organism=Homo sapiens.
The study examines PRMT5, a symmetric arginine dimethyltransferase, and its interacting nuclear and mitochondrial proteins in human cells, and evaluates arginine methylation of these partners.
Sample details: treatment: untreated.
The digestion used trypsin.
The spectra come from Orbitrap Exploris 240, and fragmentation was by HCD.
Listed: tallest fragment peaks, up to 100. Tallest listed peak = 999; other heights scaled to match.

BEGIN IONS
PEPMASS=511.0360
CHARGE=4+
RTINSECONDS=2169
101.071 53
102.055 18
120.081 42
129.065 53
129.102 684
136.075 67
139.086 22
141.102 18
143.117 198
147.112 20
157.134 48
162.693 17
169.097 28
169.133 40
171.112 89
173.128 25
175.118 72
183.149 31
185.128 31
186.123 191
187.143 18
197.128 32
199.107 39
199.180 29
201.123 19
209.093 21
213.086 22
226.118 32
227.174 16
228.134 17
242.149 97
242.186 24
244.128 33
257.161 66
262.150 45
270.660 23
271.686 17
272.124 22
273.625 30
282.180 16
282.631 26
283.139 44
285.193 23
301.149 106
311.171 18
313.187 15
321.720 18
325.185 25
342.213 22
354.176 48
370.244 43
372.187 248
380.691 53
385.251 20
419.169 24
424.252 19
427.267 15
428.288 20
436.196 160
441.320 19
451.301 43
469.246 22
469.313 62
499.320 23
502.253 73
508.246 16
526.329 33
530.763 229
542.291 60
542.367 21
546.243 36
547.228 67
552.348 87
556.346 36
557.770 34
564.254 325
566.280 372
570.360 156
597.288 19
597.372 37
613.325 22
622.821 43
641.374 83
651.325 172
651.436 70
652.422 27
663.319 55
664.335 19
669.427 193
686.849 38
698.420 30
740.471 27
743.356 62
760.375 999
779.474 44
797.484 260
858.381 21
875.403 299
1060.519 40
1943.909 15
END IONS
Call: AGIKVTVAGLAGKDPVQC[Propionamide]SR
Posterior probability: 0.90
Mods: propionamide on C18; Formula: C87H153N27O27S; Theoretical neutral mass: 2040.1150 Da; Precursor error: -0.0 ppm; Intensity explained: 74%; Backbone bonds with an ion: 18 of 19; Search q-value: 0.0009; Source protein: Parkinson disease protein 7 (PARK7, Q99497); Species: Homo sapiens; Stretches of unproven order: A1-G2
Assigned peaks: a2 101.071, b2 129.065, internal GI-28 143.117, internal LA-28 157.134, internal PV-28 169.133, internal GI 171.112, internal VT-28 173.128, y1 175.118, internal LA 185.128, internal GK 186.123, internal PV 197.128, internal VT 201.123, internal DP 213.086, internal VQ 228.134, b3 242.149, internal IK 242.186, internal KD 244.128, internal AGK 257.161, y2 262.150, y4-18^2 273.625, y4^2 282.631, internal GKD 301.149, internal AGLA 313.187, internal PVQ 325.185, y9^3 354.176, b4 370.244, internal AGKD 372.187, y6^2 380.691, y3-17 419.169, internal KVTV 428.288, y3 436.196, b5-18 451.301, b5 469.313, y8^2 502.253, y9^2 530.763, a6 542.367, y4-18 546.243, y4-17 547.228, b6-18 552.348, y10-17^2 557.770, y4 564.254, y10^2 566.280, b6 570.360, y11^2 622.821, b14^2 641.374, y5 663.319, b7 669.427, y13^2 686.849, b8 740.471, y6-17 743.356, y6 760.375, b9-18 779.474, b9 797.484, y7-17 858.381, y7 875.403, y9 1060.519